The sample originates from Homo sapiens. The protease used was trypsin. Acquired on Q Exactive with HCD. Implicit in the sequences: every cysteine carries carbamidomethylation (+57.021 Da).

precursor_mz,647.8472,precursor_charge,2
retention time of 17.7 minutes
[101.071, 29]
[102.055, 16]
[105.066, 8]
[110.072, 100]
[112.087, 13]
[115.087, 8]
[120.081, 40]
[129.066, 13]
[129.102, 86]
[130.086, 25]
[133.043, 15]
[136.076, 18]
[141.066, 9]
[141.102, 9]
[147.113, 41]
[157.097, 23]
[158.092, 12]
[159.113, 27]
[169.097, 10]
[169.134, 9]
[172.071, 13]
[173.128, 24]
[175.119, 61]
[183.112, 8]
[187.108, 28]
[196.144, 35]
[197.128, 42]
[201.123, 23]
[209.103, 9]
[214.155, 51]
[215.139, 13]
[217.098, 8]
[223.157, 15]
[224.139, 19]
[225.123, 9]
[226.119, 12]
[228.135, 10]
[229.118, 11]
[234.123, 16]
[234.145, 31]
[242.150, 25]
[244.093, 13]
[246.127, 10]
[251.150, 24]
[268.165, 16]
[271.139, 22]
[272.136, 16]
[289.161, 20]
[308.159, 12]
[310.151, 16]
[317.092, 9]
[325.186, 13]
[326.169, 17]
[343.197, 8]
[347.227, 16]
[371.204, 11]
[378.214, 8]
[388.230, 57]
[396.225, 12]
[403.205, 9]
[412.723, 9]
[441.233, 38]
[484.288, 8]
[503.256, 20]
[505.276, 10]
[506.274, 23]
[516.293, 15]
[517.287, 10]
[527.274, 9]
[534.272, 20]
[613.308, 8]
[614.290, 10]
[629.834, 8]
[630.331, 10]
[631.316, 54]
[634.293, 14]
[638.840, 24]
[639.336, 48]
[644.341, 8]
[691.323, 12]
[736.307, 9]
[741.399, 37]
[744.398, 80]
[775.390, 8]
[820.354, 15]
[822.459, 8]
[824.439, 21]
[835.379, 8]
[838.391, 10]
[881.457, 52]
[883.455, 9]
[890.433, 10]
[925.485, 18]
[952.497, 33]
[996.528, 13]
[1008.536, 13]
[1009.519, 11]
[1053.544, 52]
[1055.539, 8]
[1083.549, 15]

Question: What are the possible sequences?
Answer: QLTAHLQDVNR (confidence 0.99)

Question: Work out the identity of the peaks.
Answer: 175.119 [y_1]; 289.161 [y_2]; 388.230 [y_3]; 503.256 [y_4]; 631.316 [y_5]; 744.398 [y_6]; 881.457 [y_7]; 441.233 [y_7²⁺]; 952.497 [y_8]; 1053.544 [y_9]; 527.274 [y_9²⁺]; 242.150 [b_2]; 343.197 [b_3]; 158.092 [y_1-NH3]; 272.136 [y_2-NH3]; 371.204 [y_3-NH3]; 613.308 [y_5-H2O]; 614.290 [y_5-NH3]; 224.139 [b_2-H2O]; 225.123 [b_2-NH3]; 325.186 [b_3-H2O]; 326.169 [b_3-NH3]; 396.225 [b_4-H2O]; 890.433 [b_8-NH3]; 101.071 [a_1]; 214.155 [a_2]; 638.840 [prec-H2O²⁺]; 639.336 [prec-NH3²⁺]; 197.128 [LT-H2O internal]; 209.103 [AH internal]; 215.139 [LT internal]; 223.157 [HL-CO internal]; 244.093 [QD internal]; 251.150 [HL internal]; 310.151 [TAH internal]; 110.072 [immonium H]; 112.087 [immonium R-NH3]

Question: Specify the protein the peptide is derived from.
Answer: Dynactin subunit 1 (DCTN1, Q14203), residues 522 to 532.